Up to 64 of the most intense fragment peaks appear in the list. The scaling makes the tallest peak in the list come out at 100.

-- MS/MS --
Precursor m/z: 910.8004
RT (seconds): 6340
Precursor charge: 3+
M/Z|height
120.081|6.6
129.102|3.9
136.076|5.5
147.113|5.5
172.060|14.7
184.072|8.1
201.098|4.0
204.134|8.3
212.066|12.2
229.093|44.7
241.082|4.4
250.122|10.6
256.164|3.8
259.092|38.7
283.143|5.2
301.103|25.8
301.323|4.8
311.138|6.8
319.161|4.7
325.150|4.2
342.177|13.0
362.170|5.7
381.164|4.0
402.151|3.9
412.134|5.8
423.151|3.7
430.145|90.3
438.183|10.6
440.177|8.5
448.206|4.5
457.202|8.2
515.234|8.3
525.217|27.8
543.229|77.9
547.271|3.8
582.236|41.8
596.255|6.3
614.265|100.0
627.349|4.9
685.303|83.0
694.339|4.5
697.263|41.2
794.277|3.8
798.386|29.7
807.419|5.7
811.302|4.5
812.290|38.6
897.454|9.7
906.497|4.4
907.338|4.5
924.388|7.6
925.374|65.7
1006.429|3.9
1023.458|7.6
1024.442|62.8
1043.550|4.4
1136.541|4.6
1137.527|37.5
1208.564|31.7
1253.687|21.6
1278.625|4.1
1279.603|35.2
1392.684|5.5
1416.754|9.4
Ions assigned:
mz,ion
147.113,y1
204.134,y2
319.161,y3
448.206,y4
547.271,y5
694.339,y6
807.419,y7
906.497,y8
1043.550,y9
1253.687,y11
627.349,y11^2
1416.754,y12
229.093,b2
342.177,b3
457.202,b4
129.102,y1-H2O
212.066,b2-NH3
325.150,b3-NH3
440.177,b4-NH3
201.098,a2
120.081,F immonium
136.076,Y immonium
Proposed sequence: NNIDVFYFSTLYPLHVLFVEDGK (confident)
PTMs: none; Molecular formula: C131H188N28O36; Backbone bonds with an ion: 14 of 22; Taxon: Mus musculus; Residues the ladder does not order: V5-L11, P13-L14

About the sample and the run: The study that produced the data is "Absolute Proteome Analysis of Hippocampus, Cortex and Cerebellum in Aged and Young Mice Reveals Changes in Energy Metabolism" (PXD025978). The biological source of the sample is Mus musculus. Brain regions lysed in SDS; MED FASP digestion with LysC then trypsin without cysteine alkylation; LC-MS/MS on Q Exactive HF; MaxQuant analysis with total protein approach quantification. The sample: strain: C57BL/10J; extract: SDS lysate, MED FASP LysC and trypsin digest. Proteins were subjected to digestion with trypsin. Which instrument and fragmentation? Q Exactive HF and HCD.